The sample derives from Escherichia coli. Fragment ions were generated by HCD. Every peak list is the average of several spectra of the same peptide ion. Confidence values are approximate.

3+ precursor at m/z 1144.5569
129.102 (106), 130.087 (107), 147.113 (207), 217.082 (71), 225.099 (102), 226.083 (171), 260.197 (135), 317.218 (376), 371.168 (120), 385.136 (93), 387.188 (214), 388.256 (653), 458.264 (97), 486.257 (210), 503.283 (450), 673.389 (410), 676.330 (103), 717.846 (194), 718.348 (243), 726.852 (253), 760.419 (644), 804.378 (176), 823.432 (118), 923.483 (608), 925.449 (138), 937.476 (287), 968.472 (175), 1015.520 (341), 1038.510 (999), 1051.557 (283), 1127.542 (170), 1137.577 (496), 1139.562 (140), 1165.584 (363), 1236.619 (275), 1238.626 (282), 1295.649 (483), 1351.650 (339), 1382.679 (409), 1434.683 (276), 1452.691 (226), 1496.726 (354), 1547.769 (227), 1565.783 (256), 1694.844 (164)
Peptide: VSDAILSHNIDADTIQNQNSGTVDYSGLDAGIK
Match confidence: 0.99
Chemical formula: C144H231N41O56
Bond coverage: 22 of 32
Marked peaks:
129.102: y1-18
130.087: y1-17
147.113: y1
217.082: internal-DT
225.099: internal-SH
260.197: y2
317.218: y3
371.168: internal-QNQ
387.188: internal-SDAI
388.256: y4
458.264: a5
486.257: b5
503.283: y5
673.389: y7
676.330: b13^2
717.846: b14-18^2
718.348: b14-18^2+i
726.852: b14^2
760.419: y8
804.378: y16-17^2
823.432: b8
923.483: y9
937.476: b9
968.472: b18^2
1038.510: y10
1137.577: y11
1165.584: b11
1236.619: b12
1238.626: y12
1295.649: y13
1351.650: b13
1382.679: y14
1434.683: b14-18
1452.691: b14
1496.726: y15
1547.769: b15-18
1565.783: b15